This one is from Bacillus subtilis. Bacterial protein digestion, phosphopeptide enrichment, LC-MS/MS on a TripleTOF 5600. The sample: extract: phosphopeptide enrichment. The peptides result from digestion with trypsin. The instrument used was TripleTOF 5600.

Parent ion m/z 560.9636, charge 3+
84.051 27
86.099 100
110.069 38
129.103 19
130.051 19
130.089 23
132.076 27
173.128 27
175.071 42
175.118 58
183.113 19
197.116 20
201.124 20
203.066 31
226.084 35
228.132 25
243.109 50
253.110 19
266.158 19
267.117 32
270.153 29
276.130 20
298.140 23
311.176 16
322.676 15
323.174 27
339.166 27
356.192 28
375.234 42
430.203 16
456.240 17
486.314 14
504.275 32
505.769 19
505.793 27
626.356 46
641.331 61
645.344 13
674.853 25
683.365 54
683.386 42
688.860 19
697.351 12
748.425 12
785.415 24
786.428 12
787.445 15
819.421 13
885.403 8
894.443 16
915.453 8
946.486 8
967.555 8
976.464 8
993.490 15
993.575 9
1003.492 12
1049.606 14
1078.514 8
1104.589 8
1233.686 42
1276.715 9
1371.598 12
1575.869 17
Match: DSLNQLVNRHESLR (confidence 0.99)
Modified residues: none; Molecular formula: C69H117N25O24; Theoretical neutral mass: 1679.8703 Da; Precursor mass error: -0.8 ppm; Bonds covered: 10 of 13; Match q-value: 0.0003
Annotation: 86.099 = L/I immonium, 110.069 = H immonium, 173.128 = int. SL-CO, 175.071 = a2, 175.118 = y1, 183.113 = int. SL-H2O, 201.124 = int. SL, 203.066 = b2, 228.132 = int. LN, 243.109 = int. NQ, 298.140 = b3-H2O, 356.192 = int. LNQ, 375.234 = y3, 456.240 = y7++, 504.275 = y4, 505.769 = y8++, 626.356 = y10++, 641.331 = y5, 674.853 = y11-NH3++, 683.365 = y11++, 697.351 = b12++, 894.443 = y7-NH3, 1233.686 = y10-H2O